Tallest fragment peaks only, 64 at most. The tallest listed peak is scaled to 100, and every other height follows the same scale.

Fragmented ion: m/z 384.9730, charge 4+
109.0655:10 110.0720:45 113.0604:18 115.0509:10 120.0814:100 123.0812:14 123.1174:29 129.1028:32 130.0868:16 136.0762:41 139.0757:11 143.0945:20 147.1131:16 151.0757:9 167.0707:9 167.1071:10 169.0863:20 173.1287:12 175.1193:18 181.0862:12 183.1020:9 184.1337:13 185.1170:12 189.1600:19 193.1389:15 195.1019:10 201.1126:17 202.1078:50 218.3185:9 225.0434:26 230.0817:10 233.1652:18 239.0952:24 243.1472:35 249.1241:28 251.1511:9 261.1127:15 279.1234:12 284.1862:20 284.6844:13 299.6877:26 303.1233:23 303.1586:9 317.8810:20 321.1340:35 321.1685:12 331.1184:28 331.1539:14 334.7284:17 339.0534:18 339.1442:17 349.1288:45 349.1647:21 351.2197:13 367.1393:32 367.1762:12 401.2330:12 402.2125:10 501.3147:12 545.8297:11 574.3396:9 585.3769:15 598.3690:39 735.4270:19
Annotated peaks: 175.1193 [y1] | 501.3147 [y4] | 598.3690 [y5] | 299.6877 [y5(2+)] | 735.4270 [y6] | 545.8297 [y8(2+)] | 574.3396 [y9(2+)] | 243.1472 [b2-18] | 233.1652 [a2] | 349.1647 [int(HPN)] | 110.0720 [immonium H] | 120.0814 [immonium F]
Likeliest peptide: IFEGIK[GG]HPNLVR (99%)
Calculated mass: 1535.8572 Da | Precursor mass error: +3.7 ppm | Share of listed intensity explained: 28% | Bonds covered: 6 of 11 | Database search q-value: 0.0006

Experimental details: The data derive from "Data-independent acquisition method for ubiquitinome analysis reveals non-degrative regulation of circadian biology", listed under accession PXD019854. Species sampled: Homo sapiens. Experimental condition: strain: U2OS; material: cells; treatment: MG132 (proteasome inhibitor); dose: 10 µM; time: 4 h; medium: DMEM with 10% fetal bovine serum; extract: diGly (K-ε-GG) antibody enrichment; fraction: pool P1. The proteins had been digested by trypsin. MS instrument: Q Exactive | fragmentation: HCD.